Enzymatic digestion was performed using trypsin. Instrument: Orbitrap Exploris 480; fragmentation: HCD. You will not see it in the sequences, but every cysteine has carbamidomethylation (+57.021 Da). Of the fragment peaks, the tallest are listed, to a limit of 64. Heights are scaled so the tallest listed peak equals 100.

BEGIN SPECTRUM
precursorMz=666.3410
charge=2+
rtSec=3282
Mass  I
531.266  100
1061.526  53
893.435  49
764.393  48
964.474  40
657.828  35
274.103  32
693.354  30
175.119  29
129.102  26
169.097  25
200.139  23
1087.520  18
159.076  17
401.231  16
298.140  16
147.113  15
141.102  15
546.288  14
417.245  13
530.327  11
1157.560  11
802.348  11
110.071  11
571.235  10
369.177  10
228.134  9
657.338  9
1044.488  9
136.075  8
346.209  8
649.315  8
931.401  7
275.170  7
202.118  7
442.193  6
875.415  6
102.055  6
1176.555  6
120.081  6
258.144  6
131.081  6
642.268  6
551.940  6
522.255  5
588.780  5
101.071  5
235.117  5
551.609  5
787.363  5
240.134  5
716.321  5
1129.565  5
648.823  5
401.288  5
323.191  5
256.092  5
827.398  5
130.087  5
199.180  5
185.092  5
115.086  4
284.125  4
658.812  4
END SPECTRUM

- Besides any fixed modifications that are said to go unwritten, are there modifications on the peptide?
  None.

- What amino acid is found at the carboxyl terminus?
  R = arginine.

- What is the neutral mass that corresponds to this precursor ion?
  1330.667 Da. Working: subtract the proton mass 1.00728 from the m/z, then multiply by 2.

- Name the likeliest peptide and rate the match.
  NIGMDRDELLR [0.99]

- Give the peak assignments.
  102.055 → imm E
175.119 → y1
200.139 → a2
228.134 → b2
401.231 → y6^2
401.288 → y3
530.327 → y4
657.338 → parent-H2O^2
657.828 → parent-NH3^2
802.348 → b7
931.401 → b8
1044.488 → b9
1087.520 → y9-NH3
1129.565 → a10
1157.560 → b10

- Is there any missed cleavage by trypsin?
  Count: 1. Location: after R6.

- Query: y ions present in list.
  y1, y3, y4 and y6.